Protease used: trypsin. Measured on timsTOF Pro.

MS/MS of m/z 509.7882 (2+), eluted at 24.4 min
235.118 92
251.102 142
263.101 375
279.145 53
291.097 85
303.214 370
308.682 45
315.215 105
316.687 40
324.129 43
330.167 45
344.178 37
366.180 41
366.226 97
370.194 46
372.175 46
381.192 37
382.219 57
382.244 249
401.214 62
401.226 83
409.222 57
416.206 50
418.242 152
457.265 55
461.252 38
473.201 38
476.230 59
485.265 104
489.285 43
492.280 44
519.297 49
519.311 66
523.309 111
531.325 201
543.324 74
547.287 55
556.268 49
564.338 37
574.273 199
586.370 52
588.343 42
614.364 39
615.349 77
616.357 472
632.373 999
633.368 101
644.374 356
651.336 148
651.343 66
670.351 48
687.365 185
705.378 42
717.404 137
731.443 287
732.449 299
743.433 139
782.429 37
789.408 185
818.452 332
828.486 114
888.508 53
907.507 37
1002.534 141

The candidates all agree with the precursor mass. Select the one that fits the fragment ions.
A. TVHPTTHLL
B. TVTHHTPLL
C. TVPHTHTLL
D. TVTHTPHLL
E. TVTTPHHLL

E; TVTTPHHLL. Ion types: b and y; matched: 2 for A, 2 for B, 1 for C, 3 for D and 5 for E.

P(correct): 98%
Annotation:
y5^2: 308.682
y3: 382.244
y5: 616.357
y6: 717.404
y7: 818.452